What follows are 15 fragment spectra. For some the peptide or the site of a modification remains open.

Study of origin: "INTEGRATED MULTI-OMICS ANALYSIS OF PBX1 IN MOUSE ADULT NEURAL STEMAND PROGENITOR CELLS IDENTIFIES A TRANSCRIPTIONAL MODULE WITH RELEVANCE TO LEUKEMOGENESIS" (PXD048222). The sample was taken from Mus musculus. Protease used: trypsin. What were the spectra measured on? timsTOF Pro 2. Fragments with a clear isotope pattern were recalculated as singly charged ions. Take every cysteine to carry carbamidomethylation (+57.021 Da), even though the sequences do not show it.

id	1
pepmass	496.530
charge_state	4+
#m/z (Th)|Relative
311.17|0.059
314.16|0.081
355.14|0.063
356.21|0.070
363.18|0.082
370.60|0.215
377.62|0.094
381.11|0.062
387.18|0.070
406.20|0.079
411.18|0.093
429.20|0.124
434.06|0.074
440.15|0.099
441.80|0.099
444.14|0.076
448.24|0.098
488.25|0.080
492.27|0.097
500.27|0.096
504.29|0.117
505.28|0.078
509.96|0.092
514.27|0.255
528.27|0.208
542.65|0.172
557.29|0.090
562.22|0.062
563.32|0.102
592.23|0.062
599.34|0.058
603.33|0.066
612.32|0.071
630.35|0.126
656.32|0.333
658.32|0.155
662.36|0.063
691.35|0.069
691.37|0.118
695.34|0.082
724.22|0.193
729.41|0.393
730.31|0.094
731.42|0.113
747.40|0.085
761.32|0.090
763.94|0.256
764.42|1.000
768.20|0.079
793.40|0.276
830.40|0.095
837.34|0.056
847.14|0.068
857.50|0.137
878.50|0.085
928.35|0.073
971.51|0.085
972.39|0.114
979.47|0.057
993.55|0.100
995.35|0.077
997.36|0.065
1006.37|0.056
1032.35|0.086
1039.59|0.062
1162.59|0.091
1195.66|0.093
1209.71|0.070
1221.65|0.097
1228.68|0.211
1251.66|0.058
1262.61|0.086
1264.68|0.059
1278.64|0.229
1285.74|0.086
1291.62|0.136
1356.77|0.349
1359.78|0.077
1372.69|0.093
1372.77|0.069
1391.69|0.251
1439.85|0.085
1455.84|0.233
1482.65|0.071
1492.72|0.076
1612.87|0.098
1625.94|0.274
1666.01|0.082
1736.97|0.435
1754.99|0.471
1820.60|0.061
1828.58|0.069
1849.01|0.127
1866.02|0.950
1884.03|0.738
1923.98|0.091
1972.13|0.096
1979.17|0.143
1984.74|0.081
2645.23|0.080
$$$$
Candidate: VEEVAVKEEIKVEKPEK (confidence 0.99)
Cleavages seen: 10 of 16
Measured neutral mass: 1982.091 Da
Annotation: 1866.02: y16-18, 1884.03: y16, 1754.99: y15, 1736.97: y15-18, 729.41: y6, 1356.77: y11, 1625.94: y14, 763.94: y13^2, 1455.84: y12, 1228.68: y10, 528.27: b5, 542.65: y14^3, 857.50: y7, 630.35: y5, 429.20: int. EEVA, 492.27: p-17^4, 500.27: a5, 356.21: y6-18^2

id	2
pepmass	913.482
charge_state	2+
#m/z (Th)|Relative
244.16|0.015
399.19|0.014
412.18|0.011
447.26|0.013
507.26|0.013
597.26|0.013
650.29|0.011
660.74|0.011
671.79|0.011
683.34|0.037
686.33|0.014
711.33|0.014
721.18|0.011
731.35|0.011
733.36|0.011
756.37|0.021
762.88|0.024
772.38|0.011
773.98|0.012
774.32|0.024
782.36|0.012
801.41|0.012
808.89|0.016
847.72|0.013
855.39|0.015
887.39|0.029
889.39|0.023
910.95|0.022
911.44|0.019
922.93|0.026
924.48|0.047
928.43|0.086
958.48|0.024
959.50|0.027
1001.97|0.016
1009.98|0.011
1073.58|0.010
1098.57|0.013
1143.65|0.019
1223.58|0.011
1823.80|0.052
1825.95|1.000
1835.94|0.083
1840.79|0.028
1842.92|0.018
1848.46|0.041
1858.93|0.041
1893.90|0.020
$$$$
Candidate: unassigned
Measured neutral mass: 1824.949 Da

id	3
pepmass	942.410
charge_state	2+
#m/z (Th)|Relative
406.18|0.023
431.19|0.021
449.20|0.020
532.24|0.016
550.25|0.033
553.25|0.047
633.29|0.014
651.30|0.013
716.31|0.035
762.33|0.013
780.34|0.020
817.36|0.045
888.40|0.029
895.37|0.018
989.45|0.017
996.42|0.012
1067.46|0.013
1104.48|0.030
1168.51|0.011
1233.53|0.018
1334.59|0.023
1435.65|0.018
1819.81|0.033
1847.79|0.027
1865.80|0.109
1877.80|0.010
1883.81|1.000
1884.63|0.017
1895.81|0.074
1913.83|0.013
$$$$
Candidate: [-17.0265]-QEFRATCLVDEEEM[+15.9949]K (confidence 0.45); alternatively [-17.0265]-QEFRATCLDVEEEM[+15.9949]K (confidence 0.10)
Measured neutral mass: 1882.805 Da
Annotation (first sequence): 1883.81: p, 1104.48: y9-64, 895.37: y7, 989.45: b8

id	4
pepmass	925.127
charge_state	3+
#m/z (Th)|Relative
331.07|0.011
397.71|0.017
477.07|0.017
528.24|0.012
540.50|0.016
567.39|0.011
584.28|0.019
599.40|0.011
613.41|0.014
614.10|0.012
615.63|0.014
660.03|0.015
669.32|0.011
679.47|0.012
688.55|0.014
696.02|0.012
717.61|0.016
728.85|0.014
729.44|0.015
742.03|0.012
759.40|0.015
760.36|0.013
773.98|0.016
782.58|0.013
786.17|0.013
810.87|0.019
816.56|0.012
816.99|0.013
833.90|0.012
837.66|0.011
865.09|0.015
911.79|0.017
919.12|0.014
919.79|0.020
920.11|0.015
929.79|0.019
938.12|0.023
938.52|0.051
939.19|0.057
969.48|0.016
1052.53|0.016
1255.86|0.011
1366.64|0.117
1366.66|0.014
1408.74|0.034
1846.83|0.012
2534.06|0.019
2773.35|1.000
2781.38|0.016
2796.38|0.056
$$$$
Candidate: LHM[+15.9949]AQHYQSGPVPGTAINGTLPLSHM (confidence 0.60)
Measured neutral mass: 2772.359 Da
Annotation: 2773.35: p, 1408.74: y14, 584.28: y5, 810.87: b15^2, 969.48: y9, 919.12: p-18^3, 760.36: b14^2

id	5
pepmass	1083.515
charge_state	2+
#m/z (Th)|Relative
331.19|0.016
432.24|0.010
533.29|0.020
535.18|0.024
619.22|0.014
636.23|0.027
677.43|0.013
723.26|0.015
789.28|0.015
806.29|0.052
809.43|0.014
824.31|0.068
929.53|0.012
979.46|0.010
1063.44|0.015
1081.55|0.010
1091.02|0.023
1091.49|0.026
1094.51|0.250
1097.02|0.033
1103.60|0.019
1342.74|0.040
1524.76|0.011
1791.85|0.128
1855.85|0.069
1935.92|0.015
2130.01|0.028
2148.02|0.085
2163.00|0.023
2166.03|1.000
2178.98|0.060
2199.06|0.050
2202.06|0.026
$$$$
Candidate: DSM[+15.9949]NATSTPAASSPSVLTTPSK (confidence 0.90)
Cleavages seen: 9 of 21
Measured neutral mass: 2165.015 Da
Annotation: 2166.03: p, 824.31: b8, 806.29: b8-18, 1342.74: y14, 636.23: b6, 535.18: b5, 533.29: y5, 1103.60: y11, 331.19: y3, 723.26: b7, 1063.44: b11, 929.53: y9, 432.24: y4

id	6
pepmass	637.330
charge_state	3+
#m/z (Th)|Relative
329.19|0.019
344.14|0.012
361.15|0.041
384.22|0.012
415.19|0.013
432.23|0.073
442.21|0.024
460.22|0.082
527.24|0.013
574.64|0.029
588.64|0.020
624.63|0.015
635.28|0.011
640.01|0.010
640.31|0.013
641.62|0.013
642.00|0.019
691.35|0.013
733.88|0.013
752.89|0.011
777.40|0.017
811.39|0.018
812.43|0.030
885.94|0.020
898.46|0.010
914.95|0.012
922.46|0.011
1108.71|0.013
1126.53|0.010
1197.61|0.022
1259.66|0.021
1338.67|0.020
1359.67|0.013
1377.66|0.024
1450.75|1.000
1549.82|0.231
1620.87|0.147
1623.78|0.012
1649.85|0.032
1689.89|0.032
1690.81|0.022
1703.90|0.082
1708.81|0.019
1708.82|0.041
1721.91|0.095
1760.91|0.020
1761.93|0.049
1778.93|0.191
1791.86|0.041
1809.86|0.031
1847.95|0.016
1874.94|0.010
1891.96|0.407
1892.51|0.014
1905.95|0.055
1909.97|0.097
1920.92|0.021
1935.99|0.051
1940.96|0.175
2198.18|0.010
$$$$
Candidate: MGTAVPRPPQDMGQLGVR (confidence 0.90)
Cleavages seen: 6 of 17
Measured neutral mass: 1908.968 Da
Annotation: 1450.75: y13, 1549.82: y14, 1778.93: y17, 1620.87: y15, 1909.97: p, 1721.91: y16, 1703.90: y16-18, 460.22: b5, 432.23: a5, 1761.93: y17-17, 361.15: b4, 574.64: y16^3, 442.21: b5-18, 1197.61: y11, 1760.91: y17-18, 691.35: int. PRPPQD

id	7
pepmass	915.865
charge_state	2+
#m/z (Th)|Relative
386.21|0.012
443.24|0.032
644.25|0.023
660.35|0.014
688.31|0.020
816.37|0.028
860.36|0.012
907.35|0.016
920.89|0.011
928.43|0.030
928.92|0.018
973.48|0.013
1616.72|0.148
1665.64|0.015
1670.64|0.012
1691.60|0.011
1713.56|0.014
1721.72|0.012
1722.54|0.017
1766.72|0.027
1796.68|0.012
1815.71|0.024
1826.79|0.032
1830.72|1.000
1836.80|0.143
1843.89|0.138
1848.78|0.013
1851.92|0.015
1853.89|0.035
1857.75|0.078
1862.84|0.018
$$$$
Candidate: M[+15.9949]MDSQENYGANMGPNR (confidence 0.55); alternatively MM[+15.9949]DSQENYGANMGPNR (confidence 0.35)
Measured neutral mass: 1829.715 Da
Annotation (first sequence): 1830.72: p, 443.24: y4, 816.37: y8, 688.31: y6, 907.35: p-17^2, 386.21: y3

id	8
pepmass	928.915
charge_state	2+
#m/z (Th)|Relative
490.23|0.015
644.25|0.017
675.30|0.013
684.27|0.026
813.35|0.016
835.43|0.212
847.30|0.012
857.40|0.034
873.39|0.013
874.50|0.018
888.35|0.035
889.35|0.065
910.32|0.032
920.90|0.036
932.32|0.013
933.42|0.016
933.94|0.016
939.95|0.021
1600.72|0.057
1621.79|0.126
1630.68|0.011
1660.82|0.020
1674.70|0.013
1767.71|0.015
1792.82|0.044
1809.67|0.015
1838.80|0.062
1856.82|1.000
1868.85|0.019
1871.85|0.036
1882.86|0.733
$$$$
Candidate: QDVFQGQEAAVM[+15.9949]M[+15.9949]DQK (confidence 0.60)
Measured neutral mass: 1855.815 Da
Annotation: 1856.82: p, 684.27: y5, 490.23: b4, 675.30: b6

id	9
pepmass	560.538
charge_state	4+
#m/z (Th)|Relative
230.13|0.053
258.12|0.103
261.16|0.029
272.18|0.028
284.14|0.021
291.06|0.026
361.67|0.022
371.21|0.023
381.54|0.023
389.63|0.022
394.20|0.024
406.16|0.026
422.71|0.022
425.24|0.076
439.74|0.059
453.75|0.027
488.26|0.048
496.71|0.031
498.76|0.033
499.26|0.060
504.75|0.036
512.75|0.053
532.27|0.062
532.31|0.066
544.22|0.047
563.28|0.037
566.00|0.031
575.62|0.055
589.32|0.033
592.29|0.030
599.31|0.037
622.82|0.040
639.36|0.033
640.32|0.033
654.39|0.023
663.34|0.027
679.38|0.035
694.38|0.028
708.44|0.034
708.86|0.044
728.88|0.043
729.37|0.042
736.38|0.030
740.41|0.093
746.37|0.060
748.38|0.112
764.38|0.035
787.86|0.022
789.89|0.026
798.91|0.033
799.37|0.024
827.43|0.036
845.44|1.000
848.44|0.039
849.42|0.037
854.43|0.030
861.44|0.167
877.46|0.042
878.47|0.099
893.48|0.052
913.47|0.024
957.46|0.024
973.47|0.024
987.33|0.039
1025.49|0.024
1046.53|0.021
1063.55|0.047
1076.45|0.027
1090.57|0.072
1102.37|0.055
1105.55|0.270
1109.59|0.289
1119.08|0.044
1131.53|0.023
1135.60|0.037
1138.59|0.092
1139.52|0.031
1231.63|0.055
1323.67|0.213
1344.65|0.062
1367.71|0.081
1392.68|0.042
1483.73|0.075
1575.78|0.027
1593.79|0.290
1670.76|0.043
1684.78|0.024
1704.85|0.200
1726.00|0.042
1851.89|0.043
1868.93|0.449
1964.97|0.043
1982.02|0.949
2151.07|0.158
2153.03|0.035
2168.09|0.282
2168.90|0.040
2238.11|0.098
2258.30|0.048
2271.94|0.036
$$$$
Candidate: AWLFQHLTHPYPSEEQKK (confidence 0.99)
Cleavages seen: 12 of 17
Measured neutral mass: 2238.123 Da
Annotation: 845.44: y7, 1982.02: y16, 1868.93: y15, 1593.79: y13, 2168.09: y17, 1105.55: y9, 1704.85: y14-17, 861.44: y14^2, 2151.07: y17-17, 748.38: y6, 258.12: b2, 878.47: b7-18, 532.31: y4, 746.37: b12^2, 439.74: b7-18^2, 1231.63: b10, 230.13: a2, 1964.97: y16-17, 1851.89: y15-17, 728.88: y12^2, 827.43: y7-18, 504.75: y8^2, 854.43: b14^2, 261.16: int. LF, 663.34: y11-18^2, 1575.78: y13-18, 789.89: b13^2, 371.21: b3

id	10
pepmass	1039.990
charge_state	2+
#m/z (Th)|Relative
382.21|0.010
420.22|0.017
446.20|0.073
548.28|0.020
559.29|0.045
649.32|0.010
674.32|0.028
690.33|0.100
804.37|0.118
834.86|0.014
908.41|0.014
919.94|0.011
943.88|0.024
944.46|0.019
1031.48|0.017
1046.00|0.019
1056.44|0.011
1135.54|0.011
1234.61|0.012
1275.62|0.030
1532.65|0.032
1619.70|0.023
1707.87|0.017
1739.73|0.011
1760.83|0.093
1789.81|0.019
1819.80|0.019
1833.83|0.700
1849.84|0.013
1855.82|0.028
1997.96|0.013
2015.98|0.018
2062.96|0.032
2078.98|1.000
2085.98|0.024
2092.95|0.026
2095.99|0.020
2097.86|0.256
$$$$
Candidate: GAM[+15.9949]AVIDGNVM[+15.9949]AINPSEETK (confidence 0.90)
Cleavages seen: 7 of 19
Measured neutral mass: 2077.965 Da
Annotation: 2078.98: p, 804.37: y7, 690.33: y6, 446.20: b5, 559.29: b6, 1275.62: b13, 674.32: b7, 944.46: b10, 1031.48: p-17^2, 1234.61: y11, 1135.54: y10, 382.21: b5-64

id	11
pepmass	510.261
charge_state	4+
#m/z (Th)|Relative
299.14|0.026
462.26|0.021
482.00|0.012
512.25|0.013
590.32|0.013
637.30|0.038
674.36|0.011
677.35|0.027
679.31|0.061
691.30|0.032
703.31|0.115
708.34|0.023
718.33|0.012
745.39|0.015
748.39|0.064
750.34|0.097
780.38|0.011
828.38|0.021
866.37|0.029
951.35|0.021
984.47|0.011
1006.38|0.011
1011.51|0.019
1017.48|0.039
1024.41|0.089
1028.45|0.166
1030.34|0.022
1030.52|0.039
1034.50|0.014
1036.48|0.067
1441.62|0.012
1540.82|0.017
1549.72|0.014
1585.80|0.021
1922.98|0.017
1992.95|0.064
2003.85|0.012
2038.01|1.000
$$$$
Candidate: none found
Measured neutral mass: 2037.015 Da

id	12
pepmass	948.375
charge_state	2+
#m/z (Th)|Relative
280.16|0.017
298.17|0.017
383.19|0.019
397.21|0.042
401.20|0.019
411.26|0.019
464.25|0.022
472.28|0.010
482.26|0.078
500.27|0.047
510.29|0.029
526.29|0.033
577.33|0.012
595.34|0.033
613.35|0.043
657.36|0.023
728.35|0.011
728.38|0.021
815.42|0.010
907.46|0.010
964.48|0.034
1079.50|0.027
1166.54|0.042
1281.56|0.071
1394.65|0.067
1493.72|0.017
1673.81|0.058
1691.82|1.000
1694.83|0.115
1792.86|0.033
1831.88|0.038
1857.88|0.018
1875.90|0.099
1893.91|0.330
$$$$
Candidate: not identified
Measured neutral mass: 1894.735 Da

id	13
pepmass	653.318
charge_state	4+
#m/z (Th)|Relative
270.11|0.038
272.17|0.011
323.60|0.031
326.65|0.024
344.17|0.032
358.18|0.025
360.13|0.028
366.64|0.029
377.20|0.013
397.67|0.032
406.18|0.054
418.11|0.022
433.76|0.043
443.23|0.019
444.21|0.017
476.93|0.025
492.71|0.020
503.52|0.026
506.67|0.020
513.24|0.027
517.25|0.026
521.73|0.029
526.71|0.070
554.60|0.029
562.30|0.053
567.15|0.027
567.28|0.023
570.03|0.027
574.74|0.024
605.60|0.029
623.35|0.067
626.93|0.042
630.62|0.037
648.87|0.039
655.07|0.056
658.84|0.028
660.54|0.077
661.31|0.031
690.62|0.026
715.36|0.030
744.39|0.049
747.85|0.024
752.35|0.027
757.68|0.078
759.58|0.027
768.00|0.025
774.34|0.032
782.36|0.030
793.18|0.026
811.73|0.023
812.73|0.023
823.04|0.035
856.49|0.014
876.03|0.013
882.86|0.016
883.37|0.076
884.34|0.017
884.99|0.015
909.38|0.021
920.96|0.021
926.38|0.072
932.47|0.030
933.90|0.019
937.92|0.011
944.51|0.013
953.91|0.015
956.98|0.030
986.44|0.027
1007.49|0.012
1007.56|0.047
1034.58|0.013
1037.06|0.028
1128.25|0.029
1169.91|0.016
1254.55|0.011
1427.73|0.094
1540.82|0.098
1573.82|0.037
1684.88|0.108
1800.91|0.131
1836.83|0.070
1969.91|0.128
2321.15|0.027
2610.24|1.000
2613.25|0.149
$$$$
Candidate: not identified
Measured neutral mass: 2609.243 Da

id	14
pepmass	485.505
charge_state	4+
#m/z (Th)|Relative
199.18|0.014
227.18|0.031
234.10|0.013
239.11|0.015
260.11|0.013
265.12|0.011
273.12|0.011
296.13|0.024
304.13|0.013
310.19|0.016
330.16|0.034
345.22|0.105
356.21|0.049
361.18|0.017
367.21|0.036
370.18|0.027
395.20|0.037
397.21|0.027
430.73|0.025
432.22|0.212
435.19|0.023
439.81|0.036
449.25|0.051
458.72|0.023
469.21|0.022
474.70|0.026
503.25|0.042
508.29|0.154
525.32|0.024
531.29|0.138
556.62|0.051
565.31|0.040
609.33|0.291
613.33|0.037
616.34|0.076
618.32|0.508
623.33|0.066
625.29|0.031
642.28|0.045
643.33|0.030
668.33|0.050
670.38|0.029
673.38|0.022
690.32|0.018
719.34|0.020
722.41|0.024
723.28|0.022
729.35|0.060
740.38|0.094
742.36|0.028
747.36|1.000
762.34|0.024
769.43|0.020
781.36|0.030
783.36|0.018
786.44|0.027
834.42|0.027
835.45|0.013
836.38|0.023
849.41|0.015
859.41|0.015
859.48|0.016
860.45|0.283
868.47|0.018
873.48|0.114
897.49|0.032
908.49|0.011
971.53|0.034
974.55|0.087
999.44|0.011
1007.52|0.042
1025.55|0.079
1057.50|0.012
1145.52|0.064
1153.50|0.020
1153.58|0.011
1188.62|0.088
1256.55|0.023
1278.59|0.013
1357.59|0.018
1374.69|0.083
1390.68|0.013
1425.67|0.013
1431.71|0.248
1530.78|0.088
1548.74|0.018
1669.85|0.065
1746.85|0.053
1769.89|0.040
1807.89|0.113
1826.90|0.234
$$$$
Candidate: no peptide assigned
Measured neutral mass: 1937.991 Da

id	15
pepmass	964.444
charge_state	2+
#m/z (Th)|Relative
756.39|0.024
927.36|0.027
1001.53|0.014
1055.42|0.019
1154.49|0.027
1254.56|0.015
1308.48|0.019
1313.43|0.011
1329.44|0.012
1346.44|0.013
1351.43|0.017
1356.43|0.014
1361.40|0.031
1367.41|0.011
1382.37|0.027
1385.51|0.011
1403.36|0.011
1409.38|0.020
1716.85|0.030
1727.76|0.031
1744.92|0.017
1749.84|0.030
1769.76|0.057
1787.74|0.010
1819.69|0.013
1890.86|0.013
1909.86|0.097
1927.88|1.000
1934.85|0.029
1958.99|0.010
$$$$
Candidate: unknown
Measured neutral mass: 1926.873 Da